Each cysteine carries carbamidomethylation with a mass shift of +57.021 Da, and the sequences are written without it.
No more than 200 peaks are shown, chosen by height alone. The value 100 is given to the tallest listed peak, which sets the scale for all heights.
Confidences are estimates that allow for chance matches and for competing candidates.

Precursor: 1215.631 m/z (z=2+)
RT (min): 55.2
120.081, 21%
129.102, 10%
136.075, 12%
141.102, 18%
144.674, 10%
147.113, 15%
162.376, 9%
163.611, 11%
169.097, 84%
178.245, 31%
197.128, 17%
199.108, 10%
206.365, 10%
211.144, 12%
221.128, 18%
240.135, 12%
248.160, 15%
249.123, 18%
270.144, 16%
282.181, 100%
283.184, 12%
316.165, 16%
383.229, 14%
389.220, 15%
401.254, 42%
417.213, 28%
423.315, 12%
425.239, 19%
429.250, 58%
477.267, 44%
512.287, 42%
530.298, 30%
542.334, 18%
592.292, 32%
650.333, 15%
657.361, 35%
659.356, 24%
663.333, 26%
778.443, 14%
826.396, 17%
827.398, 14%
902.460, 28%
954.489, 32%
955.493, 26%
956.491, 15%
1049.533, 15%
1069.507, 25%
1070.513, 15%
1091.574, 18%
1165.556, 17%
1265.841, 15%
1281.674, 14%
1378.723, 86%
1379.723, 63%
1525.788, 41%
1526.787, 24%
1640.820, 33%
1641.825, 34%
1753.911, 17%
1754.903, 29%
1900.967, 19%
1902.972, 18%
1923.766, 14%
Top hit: FTPALFIDFPLVDKYAN(+0.98)GATTK (99%)
Share of listed intensity explained: 81% | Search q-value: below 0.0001 | Order taken from the database: F1-T2, P3-A4, L11-V12, G18-T20
Ion assignments: 282.181 = int PAL | 1378.723 = y_13 | 169.097 = int PA | 1379.723 = y_13 M+1 | 429.250 = int PALF | 477.267 = y_5 | 512.287 = b_5-H2O | 1525.788 = y_14 | 657.361 = int PALFID | 1641.825 = y_15 M+1 | 1640.820 = y_15 | 592.292 = y_6 | 954.489 = y_9 | 530.298 = b_5 | 1754.903 = y_16 M+1 | 417.213 = b_4 | 955.493 = y_9 M+1 | 663.333 = y_7 | 1069.507 = y_10 | 1526.787 = y_14 M+1 | 659.356 = b_6-H2O | 120.081 = imm F | 425.239 = int PLVD | 1900.967 = y_17 | 221.128 = a_2 | 542.334 = int PALFI | 141.102 = int PA-CO | 1091.574 = y_20++ | 249.123 = b_2 | 1753.911 = y_16 | 826.396 = y_8 | 270.144 = int TPA | 248.160 = y_2 | 1070.513 = y_10 M+1 | 389.220 = a_4 | 956.491 = y_9 M+2 | 147.113 = y_1 | 1281.674 = y_12 | 383.229 = int TPAL | 827.398 = y_8 M+1 | 136.075 = imm Y | 211.144 = int PL | 283.184 = int PAL M+1 | 199.108 = int TP | 129.102 = y_1-H2O

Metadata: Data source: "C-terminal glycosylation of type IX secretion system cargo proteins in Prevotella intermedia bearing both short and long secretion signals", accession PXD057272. Sample organism: Prevotella intermedia ATCC 25611 = DSM 20706. The sample: strain: ATCC 25611; medium: brain-heart infusion and tryptic soy broth with hemin, vitamin K and cysteine; time: 24 h growth. Enzyme used for proteolysis: trypsin. Analysis was carried out on Orbitrap Fusion Lumos.